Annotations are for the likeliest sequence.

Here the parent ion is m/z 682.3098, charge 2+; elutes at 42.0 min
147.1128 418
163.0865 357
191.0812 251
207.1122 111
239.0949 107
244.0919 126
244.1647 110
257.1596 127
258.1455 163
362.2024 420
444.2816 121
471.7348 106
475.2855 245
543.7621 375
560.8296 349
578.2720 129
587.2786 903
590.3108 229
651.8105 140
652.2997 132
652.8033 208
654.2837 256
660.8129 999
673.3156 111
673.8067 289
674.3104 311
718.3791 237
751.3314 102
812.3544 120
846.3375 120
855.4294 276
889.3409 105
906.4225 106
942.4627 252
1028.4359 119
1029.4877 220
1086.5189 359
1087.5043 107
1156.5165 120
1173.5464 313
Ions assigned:
- 147.1128: y1
- 362.2024: y3
- 475.2855: y4
- 590.3108: y5
- 718.3791: y6
- 855.4294: y7
- 942.4627: y8
- 471.7348: y8^2+
- 1029.4877: y9
- 1086.5189: y10
- 543.7621: y10^2+
- 1173.5464: y11
- 587.2786: y11^2+
- 191.0812: b1
- 889.3409: b8
- 257.1596: y2-18
- 258.1455: y2-17
- 1156.5165: y11-17
- 578.2720: y11-18^2+
- 163.0865: a1
- 673.3156: parent-18^2+
- 673.8067: parent-17^2+
- 244.0919: internal QD
- 674.3104: parent-17^2+ isotope
Proposed sequence: (+43.01)-FSGSSHQDLSQK, fairly high, 90%
Modified residues: carbamylation on the N-terminus | Theoretical neutral mass: 1362.6164 Da | Error: -8.3 ppm | Matched intensity: 67% | Bonds covered: 10 of 11 | Residues whose order the peaks leave open: S10-Q11

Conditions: Species sampled: Homo sapiens. Experimental condition: strain: NB4; material: cells; medium: RPMI-1640; method: label-free nanoLC-MS/MS, Q Exactive, Top10 HCD. These are HCD spectra.